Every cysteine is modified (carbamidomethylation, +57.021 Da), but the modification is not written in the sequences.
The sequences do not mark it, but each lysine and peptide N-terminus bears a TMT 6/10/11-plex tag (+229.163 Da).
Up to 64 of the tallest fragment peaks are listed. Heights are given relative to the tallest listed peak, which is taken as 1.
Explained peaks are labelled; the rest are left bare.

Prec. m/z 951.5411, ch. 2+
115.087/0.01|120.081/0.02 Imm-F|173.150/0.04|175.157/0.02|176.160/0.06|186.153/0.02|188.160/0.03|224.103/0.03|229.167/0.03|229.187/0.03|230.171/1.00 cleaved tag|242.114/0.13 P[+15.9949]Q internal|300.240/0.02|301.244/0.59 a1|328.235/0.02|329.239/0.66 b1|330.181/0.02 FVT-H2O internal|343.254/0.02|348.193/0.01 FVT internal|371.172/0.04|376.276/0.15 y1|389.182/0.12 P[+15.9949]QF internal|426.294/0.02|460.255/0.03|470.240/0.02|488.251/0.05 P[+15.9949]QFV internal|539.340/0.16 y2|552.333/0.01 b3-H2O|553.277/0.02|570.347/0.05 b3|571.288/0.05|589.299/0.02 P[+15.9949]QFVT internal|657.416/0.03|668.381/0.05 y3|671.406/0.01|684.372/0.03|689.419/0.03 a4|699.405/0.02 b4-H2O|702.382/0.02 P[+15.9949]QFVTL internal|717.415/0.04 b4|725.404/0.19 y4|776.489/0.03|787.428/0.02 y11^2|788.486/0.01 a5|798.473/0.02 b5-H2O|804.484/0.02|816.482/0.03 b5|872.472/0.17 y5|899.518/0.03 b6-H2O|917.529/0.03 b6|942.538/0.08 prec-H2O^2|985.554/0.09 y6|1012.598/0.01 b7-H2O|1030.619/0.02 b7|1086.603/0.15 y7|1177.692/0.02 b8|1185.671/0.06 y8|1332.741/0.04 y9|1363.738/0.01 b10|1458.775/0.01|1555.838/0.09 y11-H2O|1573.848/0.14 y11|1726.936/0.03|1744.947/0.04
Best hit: VP[+15.9949]QFVTLFGEYK (50%)

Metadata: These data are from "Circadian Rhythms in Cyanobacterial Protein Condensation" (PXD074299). The sample was taken from Synechococcus elongatus PCC 7942 = FACHB-805. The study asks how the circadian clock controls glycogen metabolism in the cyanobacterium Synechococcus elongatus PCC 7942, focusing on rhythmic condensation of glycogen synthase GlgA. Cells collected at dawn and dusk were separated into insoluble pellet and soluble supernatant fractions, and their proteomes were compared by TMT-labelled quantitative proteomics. Peptides were produced with trypsin as the protease. The peptide ions were fragmented by HCD; the mass spectrometer was Orbitrap Fusion Lumos.